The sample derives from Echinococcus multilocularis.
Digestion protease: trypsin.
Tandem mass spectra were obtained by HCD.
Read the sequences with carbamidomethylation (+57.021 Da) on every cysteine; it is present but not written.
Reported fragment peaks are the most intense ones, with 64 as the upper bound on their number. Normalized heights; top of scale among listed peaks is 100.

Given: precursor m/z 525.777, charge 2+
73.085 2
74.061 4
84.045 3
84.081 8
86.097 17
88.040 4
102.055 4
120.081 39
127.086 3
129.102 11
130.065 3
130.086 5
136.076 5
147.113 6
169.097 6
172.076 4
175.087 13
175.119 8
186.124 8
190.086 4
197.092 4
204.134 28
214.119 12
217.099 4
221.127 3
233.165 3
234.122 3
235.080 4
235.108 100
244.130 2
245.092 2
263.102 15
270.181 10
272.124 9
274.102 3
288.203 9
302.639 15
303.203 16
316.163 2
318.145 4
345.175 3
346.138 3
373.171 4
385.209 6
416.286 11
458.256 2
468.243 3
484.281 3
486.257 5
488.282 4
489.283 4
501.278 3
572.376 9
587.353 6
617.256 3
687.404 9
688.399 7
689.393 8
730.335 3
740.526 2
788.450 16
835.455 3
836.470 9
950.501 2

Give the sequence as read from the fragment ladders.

The precursor m/z of 525.777 at charge 2+ translates to a neutral mass of 1049.539 Da.

y ladder, read from the C-terminal end, beginning with water plus a proton (19.018):
y1 147.113: +128.095 = K
y2 204.134: +57.021 = G
y3 303.203: +99.069 = V
y4 416.286: +113.083 = L/I
y(n) 572.376: +156.090 = possibly R, or G + V
y(n) 687.404: +115.028 = D
y(n) 788.450: +101.046 = T
From the last y ion to the intact peptide (MH+): 262.10 = possibly D + F, or M + M

These singly charged ions give only part of the sequence: [gap 262.10]TD[gap 156.090]LVGK. Any L could be I.

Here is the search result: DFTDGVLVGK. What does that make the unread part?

Gap 262.10 -> DF (262.095)
Gap 156.090 -> GV (156.090)
Its calculated mass is 1049.539 Da, and the precursor gives 1049.539.

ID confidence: 0.99
Matched peaks: 147.113 [y1] | 204.134 [y2] | 303.203 [y3] | 416.286 [y4] | 572.376 [y6] | 687.404 [y7] | 788.450 [y8] | 263.102 [b2] | 129.102 [y1-H2O] | 130.086 [y1-NH3] | 186.124 [y2-H2O] | 245.092 [b2-H2O] | 346.138 [b3-H2O] | 617.256 [b6-H2O] | 730.335 [b7-H2O] | 88.040 [a1] | 235.108 [a2] | 270.181 [internal GVL] | 272.124 [internal DGV] | 274.102 [internal TDG] | 373.171 [internal TDGV] | 385.209 [internal DGVL] | 74.061 [immonium T] | 84.081 [immonium K-NH3] | 86.097 [immonium L/I] | 120.081 [immonium F]